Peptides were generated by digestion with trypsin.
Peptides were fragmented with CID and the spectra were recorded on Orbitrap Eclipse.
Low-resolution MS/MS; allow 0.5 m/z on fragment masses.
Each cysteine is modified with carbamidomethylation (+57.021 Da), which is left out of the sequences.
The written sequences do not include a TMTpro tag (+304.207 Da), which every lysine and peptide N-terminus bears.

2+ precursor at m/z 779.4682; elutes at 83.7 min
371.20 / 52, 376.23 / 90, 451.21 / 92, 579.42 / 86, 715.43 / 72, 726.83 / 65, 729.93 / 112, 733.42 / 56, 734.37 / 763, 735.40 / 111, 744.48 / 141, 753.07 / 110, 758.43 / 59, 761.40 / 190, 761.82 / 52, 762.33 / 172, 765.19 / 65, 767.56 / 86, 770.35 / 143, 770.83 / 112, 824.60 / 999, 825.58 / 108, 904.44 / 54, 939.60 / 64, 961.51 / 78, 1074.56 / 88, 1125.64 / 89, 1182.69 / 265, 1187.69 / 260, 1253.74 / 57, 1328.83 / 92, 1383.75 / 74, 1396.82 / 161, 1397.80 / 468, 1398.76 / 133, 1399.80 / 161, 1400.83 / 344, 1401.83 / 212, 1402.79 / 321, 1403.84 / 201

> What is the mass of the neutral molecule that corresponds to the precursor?
Neutral mass: 1556.922 Da; formula: (m/z − 1.00728) × 2.

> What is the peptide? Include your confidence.
AGSVDGLGLLPVR (prob. 99%)

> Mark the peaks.
371.20 (y3), 376.23 (b1), 579.42 (y5-H2O), 734.37 (b5), 735.40 (b5+i), 767.56 (y7), 770.35 (precursor-H2O^2), 824.60 (y8), 825.58 (y8+i), 904.44 (b7), 939.60 (y9), 961.51 (b8), 1074.56 (b9), 1125.64 (y11), 1182.69 (y12), 1187.69 (b10), 1383.75 (b12)

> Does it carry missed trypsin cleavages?
Zero.

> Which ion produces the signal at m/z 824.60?
m/z 824.60 = y8; the last 8 residues (GLGLLPVR), charge 1+.

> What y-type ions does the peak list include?
y3, y7, y8, y9, y11 and y12.